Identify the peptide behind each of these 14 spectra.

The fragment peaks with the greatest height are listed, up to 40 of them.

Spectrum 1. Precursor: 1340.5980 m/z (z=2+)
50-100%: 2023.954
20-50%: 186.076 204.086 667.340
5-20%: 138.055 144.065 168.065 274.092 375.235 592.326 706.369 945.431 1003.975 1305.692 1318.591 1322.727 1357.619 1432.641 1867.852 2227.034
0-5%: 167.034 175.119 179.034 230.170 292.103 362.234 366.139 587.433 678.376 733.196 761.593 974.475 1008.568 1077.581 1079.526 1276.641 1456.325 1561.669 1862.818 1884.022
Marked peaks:
* 138.055 = ox HexNAc fragment
* 144.065 = ox HexNAc fragment
* 168.065 = ox HexNAc-2H2O
* 175.119 = y1
* 186.076 = ox HexNAc-H2O
* 204.086 = ox HexNAc
* 274.092 = ox NeuAc-H2O
* 292.103 = ox NeuAc
* 362.234 = b1
* 366.139 = ox HexHexNAc
* 375.235 = y3
* 592.326 = b3
* 667.340 = y5
* 678.376 = a4
* 706.369 = b4
* 945.431 = y7
* 1079.526 = b7
* 1318.591 = y10
* 1357.619 = b9
* 1432.641 = y11
* 1561.669 = y12
* 2023.954 = Y0
* 2227.034 = Y1
Peptide call: [TMTpro]-GTENPFEYDYETVR with O-linked sugar of composition HexNAc1Hex1NeuAc1 (+656.228 Da) (unlocalised)
Reliability: strong, 90%

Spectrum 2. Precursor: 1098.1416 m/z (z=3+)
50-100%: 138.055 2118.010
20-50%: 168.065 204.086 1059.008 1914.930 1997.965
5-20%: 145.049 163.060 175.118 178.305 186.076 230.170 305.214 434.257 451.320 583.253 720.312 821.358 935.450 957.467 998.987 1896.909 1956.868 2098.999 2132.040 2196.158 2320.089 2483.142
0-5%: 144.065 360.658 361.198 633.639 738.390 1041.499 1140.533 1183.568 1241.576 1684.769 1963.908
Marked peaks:
* 138.055 = ox HexNAc fragment
* 144.065 = ox HexNAc fragment
* 168.065 = ox HexNAc-2H2O
* 175.118 = y1
* 186.076 = ox HexNAc-H2O
* 204.086 = ox HexNAc
* 305.214 = cleaved tag
* 360.658 = b3^2
* 361.198 = y2
* 434.257 = b1
* 583.253 = b2
* 720.312 = b3
* 738.390 = y5
* 821.358 = b4
* 957.467 = Y0^2
* 1059.008 = Y1^2
* 1241.576 = Y3^2
* 2320.089 = Y2
Peptide call: [+304.2071]-EC[+45.9877]HTIQN[+1378.4757]YTLWR
Reliability: strong, 90%

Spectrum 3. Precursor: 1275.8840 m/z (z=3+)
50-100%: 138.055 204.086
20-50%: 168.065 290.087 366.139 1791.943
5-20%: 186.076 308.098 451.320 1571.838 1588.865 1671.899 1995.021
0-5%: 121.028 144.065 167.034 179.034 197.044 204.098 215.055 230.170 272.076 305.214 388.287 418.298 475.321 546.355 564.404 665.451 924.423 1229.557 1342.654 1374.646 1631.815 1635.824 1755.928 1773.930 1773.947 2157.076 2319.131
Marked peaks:
* 138.055 = ox HexNAc fragment
* 144.065 = ox HexNAc fragment
* 168.065 = ox HexNAc-2H2O
* 186.076 = ox HexNAc-H2O
* 204.086 = ox HexNAc
* 290.087 = ox NeuGc-H2O
* 305.214 = cleaved tag
* 308.098 = ox NeuGc
* 366.139 = ox HexHexNAc
* 418.298 = b1
* 451.320 = y1
* 475.321 = b2
* 546.355 = b3
* 564.404 = y2
* 665.451 = y3
* 924.423 = b6
* 1588.865 = Y0
* 1791.943 = Y1
* 1995.021 = Y2
* 2157.076 = Y3
* 2319.131 = Y4
Peptide call: [+304.2071]-LGAC[+45.9877]N[+2236.7623]DTLK[+304.2071]
Reliability: strong, 90%

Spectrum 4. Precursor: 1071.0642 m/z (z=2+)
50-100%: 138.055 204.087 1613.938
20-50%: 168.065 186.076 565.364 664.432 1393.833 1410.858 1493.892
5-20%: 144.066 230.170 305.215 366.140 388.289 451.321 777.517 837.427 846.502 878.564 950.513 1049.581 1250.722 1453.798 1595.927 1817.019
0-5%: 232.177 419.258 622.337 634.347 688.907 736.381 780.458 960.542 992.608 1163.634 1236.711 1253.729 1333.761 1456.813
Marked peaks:
* 138.055 = ox HexNAc fragment
* 144.066 = ox HexNAc fragment
* 168.065 = ox HexNAc-2H2O
* 186.076 = ox HexNAc-H2O
* 204.087 = ox HexNAc
* 305.215 = cleaved tag
* 366.140 = ox HexHexNAc
* 419.258 = b1
* 451.321 = y1
* 565.364 = y2
* 634.347 = b3
* 664.432 = y3
* 777.517 = y4
* 846.502 = b5
* 878.564 = y5
* 960.542 = b6
* 992.608 = y6
* 1410.858 = Y0
* 1613.938 = Y1
* 1817.019 = Y2
Peptide call: [TMTpro]-N[Glycan:HexNAc2Hex2]NTIVNK[TMTpro]
Reliability: strong, 90%
PTMs: a TMTpro tag on the N-terminus, an N-glycan of composition HexNAc2Hex2 on N1 and a TMTpro tag on K7; Theoretical neutral mass: 2140.1132 Da

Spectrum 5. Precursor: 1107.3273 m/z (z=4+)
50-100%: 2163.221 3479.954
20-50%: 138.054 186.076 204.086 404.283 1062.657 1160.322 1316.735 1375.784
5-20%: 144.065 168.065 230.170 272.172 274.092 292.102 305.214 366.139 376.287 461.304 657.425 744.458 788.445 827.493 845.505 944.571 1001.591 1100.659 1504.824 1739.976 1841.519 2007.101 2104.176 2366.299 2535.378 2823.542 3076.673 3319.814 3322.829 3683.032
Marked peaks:
* 138.054 = ox HexNAc fragment
* 144.065 = ox HexNAc fragment
* 168.065 = ox HexNAc-2H2O
* 186.076 = ox HexNAc-H2O
* 204.086 = ox HexNAc
* 272.172 = y2
* 274.092 = ox NeuAc-H2O
* 292.102 = ox NeuAc
* 305.214 = cleaved tag
* 366.139 = ox HexHexNAc
* 376.287 = a1
* 404.283 = b1
* 461.304 = b2
* 657.425 = b4
* 744.458 = b5
* 788.445 = int(PK[TMTpro]EE)
* 827.493 = b6-H2O
* 845.505 = b6
* 944.571 = b7
* 1001.591 = b8
* 1062.657 = y7
* 1100.659 = b9
* 1160.322 = Y0^3
* 1316.735 = b11
* 1375.784 = y10
* 1504.824 = y11
* 1739.976 = Y0^2
* 1841.519 = Y1^2
* 2104.176 = b15
* 2163.221 = y14
* 2535.378 = y18
Peptide call: [TMTpro]-VGPVSTVGVTDPK[TMTpro]EEPTDASSLK[TMTpro]PR and O-linked sugar of composition HexNAc1Hex1NeuAc2 (+947.323 Da), position not fixed by the fragments
Reliability: strong, 90%

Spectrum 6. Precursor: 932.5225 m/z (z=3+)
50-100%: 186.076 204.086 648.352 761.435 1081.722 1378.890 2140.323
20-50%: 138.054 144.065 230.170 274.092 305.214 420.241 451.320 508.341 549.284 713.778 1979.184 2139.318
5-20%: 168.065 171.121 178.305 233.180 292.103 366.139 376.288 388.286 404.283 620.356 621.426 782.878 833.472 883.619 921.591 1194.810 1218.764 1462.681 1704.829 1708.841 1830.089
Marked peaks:
* 138.054 = ox HexNAc fragment
* 144.065 = ox HexNAc fragment
* 168.065 = ox HexNAc-2H2O
* 186.076 = ox HexNAc-H2O
* 204.086 = ox HexNAc
* 274.092 = ox NeuAc-H2O
* 292.103 = ox NeuAc
* 305.214 = cleaved tag
* 366.139 = ox HexHexNAc
* 420.241 = b1
* 451.320 = y1
* 549.284 = b2
* 620.356 = a3
* 648.352 = b3
* 713.778 = Y0^3
* 761.435 = b4
* 883.619 = y2
* 1081.722 = y4
* 1194.810 = y5
* 1378.890 = y7
* 2139.318 = Y0
Peptide call: [TMTpro]-DEVIPSLPTK[TMTpro]K[TMTpro] with O-linked sugar of composition HexNAc1Hex1NeuAc1 (+656.228 Da); the site is not settled
Reliability: strong, 90%

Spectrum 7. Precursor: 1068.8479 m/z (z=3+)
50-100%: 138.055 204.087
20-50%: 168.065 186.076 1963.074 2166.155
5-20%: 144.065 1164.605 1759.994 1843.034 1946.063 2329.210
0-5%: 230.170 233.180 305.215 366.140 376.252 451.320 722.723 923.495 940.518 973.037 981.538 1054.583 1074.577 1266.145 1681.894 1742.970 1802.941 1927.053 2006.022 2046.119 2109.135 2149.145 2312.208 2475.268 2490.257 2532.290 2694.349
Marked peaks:
* 138.055 = ox HexNAc fragment
* 144.065 = ox HexNAc fragment
* 168.065 = ox HexNAc-2H2O
* 186.076 = ox HexNAc-H2O
* 204.087 = ox HexNAc
* 305.215 = cleaved tag
* 366.140 = ox HexHexNAc
* 376.252 = b1
* 451.320 = y1
* 722.723 = Y2^3
* 923.495 = b6-NH3
* 940.518 = b6
* 1164.605 = Y3^2
* 1759.994 = Y0
* 1963.074 = Y1
* 2109.135 = Y1+Fuc
* 2166.155 = Y2
* 2312.208 = Y2+Fuc
* 2490.257 = Y4
Peptide call: [TMTpro]-ASSSFRPN[Glycan:HexNAc4Hex3Fuc1]GTK[TMTpro]
Reliability: strong, 90%
PTMs: a TMTpro tag on the N-terminus, an N-glycan of composition HexNAc4Hex3Fuc1 on N8 and a TMTpro tag on K11; Theoretical neutral mass: 3203.5213 Da

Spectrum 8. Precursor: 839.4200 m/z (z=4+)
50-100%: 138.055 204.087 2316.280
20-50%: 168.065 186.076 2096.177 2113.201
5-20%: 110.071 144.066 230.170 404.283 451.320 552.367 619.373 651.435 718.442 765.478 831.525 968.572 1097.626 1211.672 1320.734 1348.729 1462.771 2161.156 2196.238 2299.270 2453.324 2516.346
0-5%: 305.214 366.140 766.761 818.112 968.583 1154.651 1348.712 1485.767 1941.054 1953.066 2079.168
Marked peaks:
* 110.071 = immonium H
* 138.055 = ox HexNAc fragment
* 144.066 = ox HexNAc fragment
* 168.065 = ox HexNAc-2H2O
* 186.076 = ox HexNAc-H2O
* 204.087 = ox HexNAc
* 305.214 = cleaved tag
* 366.140 = ox HexHexNAc
* 404.283 = b1
* 451.320 = y1
* 552.367 = y2
* 619.373 = b3
* 651.435 = y3
* 718.442 = b4
* 765.478 = y4
* 831.525 = b5
* 968.583 = b6
* 1097.626 = b7
* 1154.651 = b8
* 1211.672 = b9
* 1320.734 = a10
* 1348.729 = b10
* 1462.771 = b11
* 2113.201 = Y0
* 2316.280 = Y1
Peptide call: [TMTpro]-VSQVLHEGGHNVTK[TMTpro] carrying about 1241 Da of N-glycan of unsettled composition
Reliability: strong, 90%

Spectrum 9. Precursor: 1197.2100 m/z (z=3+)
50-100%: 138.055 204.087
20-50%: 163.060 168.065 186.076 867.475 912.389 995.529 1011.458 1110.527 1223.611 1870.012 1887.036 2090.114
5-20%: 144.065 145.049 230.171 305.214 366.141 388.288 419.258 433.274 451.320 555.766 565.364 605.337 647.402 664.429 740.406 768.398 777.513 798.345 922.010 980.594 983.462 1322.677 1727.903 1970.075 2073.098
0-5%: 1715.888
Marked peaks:
* 138.055 = ox HexNAc fragment
* 144.065 = ox HexNAc fragment
* 168.065 = ox HexNAc-2H2O
* 186.076 = ox HexNAc-H2O
* 204.087 = ox HexNAc
* 305.214 = cleaved tag
* 366.141 = ox HexHexNAc
* 433.274 = b1
* 451.320 = y1
* 565.364 = y2
* 647.402 = y3-NH3
* 664.429 = y3
* 777.513 = y4
* 798.345 = b4
* 912.389 = b5
* 983.462 = a6
* 1011.458 = b6
* 1110.527 = b7
* 1223.611 = b8
* 1322.677 = b9
* 1887.036 = Y0
* 2090.114 = Y1
Peptide call: [+304.2071]-QTC[+45.9877]DNVVIVN[+1702.5813]K[+304.2071]
Reliability: strong, 90%

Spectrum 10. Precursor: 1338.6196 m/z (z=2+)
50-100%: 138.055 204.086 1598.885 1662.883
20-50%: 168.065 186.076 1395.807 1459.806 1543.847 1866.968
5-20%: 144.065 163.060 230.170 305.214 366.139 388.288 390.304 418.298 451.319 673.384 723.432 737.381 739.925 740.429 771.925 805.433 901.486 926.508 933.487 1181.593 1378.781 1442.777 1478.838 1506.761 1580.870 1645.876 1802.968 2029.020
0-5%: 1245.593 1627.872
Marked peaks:
* 138.055 = ox HexNAc fragment
* 144.065 = ox HexNAc fragment
* 168.065 = ox HexNAc-2H2O
* 186.076 = ox HexNAc-H2O
* 204.086 = ox HexNAc
* 305.214 = cleaved tag
* 366.139 = ox HexHexNAc
* 390.304 = a1
* 418.298 = b1
* 451.319 = y1
* 673.384 = b4-CH4SO
* 723.432 = y4
* 737.381 = b4
* 933.487 = Y2^2
* 1459.806 = Y0
* 1662.883 = Y1
Peptide call: [TMTpro]-IGM[Oxidation]DGTN[Glycan:HexNAc2Hex5]K[TMTpro]
Reliability: strong, 90%
PTMs: a TMTpro tag on the N-terminus, oxidation on M3, an N-glycan of composition HexNAc2Hex5 on N7 and a TMTpro tag on K8; Theoretical neutral mass: 2675.2226 Da

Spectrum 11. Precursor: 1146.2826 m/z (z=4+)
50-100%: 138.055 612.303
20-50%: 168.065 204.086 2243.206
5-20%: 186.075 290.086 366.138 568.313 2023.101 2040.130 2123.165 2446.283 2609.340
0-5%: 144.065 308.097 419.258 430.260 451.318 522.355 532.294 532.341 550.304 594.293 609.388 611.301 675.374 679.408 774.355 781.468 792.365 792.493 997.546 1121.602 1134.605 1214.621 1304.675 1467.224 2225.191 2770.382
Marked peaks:
* 138.055 = ox HexNAc fragment
* 144.065 = ox HexNAc fragment
* 168.065 = ox HexNAc-2H2O
* 186.075 = ox HexNAc-H2O
* 204.086 = ox HexNAc
* 366.138 = ox HexHexNAc
* 419.258 = b1
* 451.318 = y1
* 522.355 = y2
* 532.341 = b2
* 609.388 = y3
* 679.408 = b3
* 781.468 = y5
* 792.493 = b4
* 997.546 = y7
* 1134.605 = y8
* 1304.675 = Y3^2
* 2040.130 = Y0
* 2243.206 = Y1
* 2446.283 = Y2
* 2770.382 = Y4
Peptide call: [TMTpro]-NLFLNHSETASAK[TMTpro] with an N-glycan of about 2540 Da, composition not settled, taking the precursor as the M+2 isotope peak
Reliability: strong, 90%

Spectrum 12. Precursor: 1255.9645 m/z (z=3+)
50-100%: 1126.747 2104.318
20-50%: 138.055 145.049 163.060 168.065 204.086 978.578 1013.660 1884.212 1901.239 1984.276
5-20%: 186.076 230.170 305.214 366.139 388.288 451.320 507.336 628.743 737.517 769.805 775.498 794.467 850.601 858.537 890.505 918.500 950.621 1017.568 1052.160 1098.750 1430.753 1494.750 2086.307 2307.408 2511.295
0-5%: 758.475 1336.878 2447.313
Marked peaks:
* 138.055 = ox HexNAc fragment
* 168.065 = ox HexNAc-2H2O
* 186.076 = ox HexNAc-H2O
* 204.086 = ox HexNAc
* 305.214 = cleaved tag
* 366.139 = ox HexHexNAc
* 451.320 = y1
* 507.336 = b3^2
* 737.517 = b1
* 758.475 = y4-NH3
* 769.805 = Y2^3
* 775.498 = y4
* 850.601 = b2
* 1013.660 = b3
* 1098.750 = a4
* 1126.747 = b4
* 1336.878 = b6
* 1901.239 = Y0
* 2104.318 = Y1
* 2307.408 = Y2
Peptide call: [TMTpro]-K[TMTpro]IYIPLN[Glycan:HexNAc2Hex9]K[TMTpro]
Reliability: strong, 90%
PTMs: a TMTpro tag on the N-terminus, a TMTpro tag on K1, an N-glycan of composition HexNAc2Hex9 on N7 and a TMTpro tag on K8; Theoretical neutral mass: 3764.8673 Da

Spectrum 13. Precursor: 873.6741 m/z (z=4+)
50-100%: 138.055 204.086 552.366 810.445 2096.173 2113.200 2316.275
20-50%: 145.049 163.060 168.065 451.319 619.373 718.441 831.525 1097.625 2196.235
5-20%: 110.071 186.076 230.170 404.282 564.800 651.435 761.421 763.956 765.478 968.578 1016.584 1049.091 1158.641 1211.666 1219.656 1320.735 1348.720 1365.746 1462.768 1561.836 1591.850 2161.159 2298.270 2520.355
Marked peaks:
* 110.071 = immonium H
* 138.055 = ox HexNAc fragment
* 168.065 = ox HexNAc-2H2O
* 186.076 = ox HexNAc-H2O
* 204.086 = ox HexNAc
* 404.282 = b1
* 451.319 = y1
* 552.366 = y2
* 564.800 = y8-NH3^2
* 619.373 = b3
* 651.435 = y3
* 718.441 = b4
* 765.478 = y4
* 831.525 = b5
* 968.578 = b6
* 1016.584 = y7
* 1097.625 = b7
* 1158.641 = Y1^2
* 1211.666 = b9
* 1320.735 = a10
* 1348.720 = b10
* 1462.768 = b11
* 1561.836 = b12
* 2113.200 = Y0
* 2316.275 = Y1
Peptide call: [TMTpro]-VSQVLHEGGHN[Glycan:HexNAc2Hex6]VTK[TMTpro]
Reliability: strong, 90%
PTMs: a TMTpro tag on the N-terminus, an N-glycan of composition HexNAc2Hex6 on N11 and a TMTpro tag on K14; Theoretical neutral mass: 3490.6694 Da

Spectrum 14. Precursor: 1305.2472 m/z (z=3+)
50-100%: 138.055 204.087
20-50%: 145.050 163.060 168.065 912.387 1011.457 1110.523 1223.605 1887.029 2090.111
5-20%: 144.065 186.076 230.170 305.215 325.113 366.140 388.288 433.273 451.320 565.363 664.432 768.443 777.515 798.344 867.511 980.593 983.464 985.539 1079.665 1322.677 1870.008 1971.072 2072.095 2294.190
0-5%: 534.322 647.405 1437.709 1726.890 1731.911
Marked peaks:
* 138.055 = ox HexNAc fragment
* 144.065 = ox HexNAc fragment
* 168.065 = ox HexNAc-2H2O
* 186.076 = ox HexNAc-H2O
* 204.087 = ox HexNAc
* 305.215 = cleaved tag
* 366.140 = ox HexHexNAc
* 433.273 = b1
* 451.320 = y1
* 534.322 = b2
* 565.363 = y2
* 647.405 = y3-NH3
* 664.432 = y3
* 777.515 = y4
* 798.344 = b4
* 912.387 = b5
* 983.464 = a6
* 1011.457 = b6
* 1110.523 = b7
* 1223.605 = b8
* 1322.677 = b9
* 1887.029 = Y0
* 2090.111 = Y1
Peptide call: [+304.2071]-QTC[+45.9877]DNVVIVN[+2026.6870]K[+304.2071]
Reliability: strong, 90%

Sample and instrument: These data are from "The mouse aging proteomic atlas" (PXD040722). This sample is of Mus musculus origin. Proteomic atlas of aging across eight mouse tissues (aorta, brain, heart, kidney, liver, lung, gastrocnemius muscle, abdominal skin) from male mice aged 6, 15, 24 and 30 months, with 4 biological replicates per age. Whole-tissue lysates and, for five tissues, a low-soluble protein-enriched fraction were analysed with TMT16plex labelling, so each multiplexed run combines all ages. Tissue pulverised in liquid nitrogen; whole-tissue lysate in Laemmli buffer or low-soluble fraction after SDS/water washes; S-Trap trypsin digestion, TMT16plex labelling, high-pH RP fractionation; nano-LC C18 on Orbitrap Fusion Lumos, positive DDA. The enzyme used for digestion was trypsin. The instrument was Orbitrap Fusion Lumos.